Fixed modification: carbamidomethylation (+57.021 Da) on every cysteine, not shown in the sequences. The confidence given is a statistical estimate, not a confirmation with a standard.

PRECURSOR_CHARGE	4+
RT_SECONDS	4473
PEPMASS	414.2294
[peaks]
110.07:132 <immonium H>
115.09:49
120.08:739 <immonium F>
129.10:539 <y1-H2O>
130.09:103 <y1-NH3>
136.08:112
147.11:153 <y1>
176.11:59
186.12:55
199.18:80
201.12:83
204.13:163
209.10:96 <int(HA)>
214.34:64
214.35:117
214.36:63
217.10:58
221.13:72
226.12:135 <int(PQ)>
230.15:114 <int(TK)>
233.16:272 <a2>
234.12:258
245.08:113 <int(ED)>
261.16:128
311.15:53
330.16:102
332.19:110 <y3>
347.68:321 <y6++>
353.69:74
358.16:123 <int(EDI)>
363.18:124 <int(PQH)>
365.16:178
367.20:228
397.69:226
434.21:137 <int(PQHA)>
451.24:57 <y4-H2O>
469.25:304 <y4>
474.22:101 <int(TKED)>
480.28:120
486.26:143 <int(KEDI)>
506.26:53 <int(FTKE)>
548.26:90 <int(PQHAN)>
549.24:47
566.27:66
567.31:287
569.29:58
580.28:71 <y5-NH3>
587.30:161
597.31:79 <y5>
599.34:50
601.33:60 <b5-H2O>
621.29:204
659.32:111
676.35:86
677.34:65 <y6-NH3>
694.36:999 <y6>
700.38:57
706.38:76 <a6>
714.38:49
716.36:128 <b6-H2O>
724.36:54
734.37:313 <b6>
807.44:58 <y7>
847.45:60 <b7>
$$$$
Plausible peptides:
1. LFTKEDIIPQHANK	very strong, 99%
Chemical formula: C75H120N20O22 | Calculated mass: 1652.8886 Da | Precursor mass error: -0.1 ppm | Backbone bonds with an ion: 7 of 13 | Observed mass: 1652.888 Da

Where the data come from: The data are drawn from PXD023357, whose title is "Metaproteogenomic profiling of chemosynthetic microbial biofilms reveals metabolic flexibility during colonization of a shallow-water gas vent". Sample details: organism: microbial mat metagenome (Epsilon- and Gammaproteobacteria); material: filamentous microbial biofilm; setting: shallow-water marine gas vent, about 3 m depth; extract: total protein, Laemmli buffer and urea, in-gel trypsin digest; method: label-free nanoLC-MS/MS, C18, Q Exactive HF, data-dependent acquisition. Enzymatic digestion was performed using trypsin.